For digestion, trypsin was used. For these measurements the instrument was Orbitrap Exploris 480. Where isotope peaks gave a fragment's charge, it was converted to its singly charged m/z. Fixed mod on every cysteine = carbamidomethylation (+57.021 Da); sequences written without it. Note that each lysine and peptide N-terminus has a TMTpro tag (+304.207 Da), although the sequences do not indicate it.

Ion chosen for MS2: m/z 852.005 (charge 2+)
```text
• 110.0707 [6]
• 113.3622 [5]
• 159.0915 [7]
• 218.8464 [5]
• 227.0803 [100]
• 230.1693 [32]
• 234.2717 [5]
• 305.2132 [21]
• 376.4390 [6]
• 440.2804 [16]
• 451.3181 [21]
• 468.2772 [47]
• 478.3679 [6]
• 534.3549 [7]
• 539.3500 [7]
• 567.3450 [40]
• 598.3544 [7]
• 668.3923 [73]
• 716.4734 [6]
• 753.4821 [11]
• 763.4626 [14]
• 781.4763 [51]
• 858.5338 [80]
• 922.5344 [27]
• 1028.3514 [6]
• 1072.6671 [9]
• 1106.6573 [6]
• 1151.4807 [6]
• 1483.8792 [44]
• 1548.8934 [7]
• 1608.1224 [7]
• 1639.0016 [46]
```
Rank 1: YVTLPNIM[Oxidation]K
Confidence in the match: 99%
Formula: C66[13C]14H133N13[15N]4O20S
Theoretical neutral mass: 1701.9985 Da
Matched intensity: 59%
Bonds covered: 6 of 8
Precursor neutral mass: 1701.995 Da
Order taken from the database: P5-I7
Explained peaks: 305.2132 -> whole tag; 440.2804 -> a1; 451.3181 -> y1; 468.2772 -> b1; 534.3549 -> y2-CH4SO; 539.3500 -> a2; 567.3450 -> b2; 598.3544 -> y2; 668.3923 -> b3; 753.4821 -> a4; 763.4626 -> b4-H2O; 781.4763 -> b4; 858.5338 -> y5-CH4SO; 922.5344 -> y5; 1072.6671 -> y7-CH4SO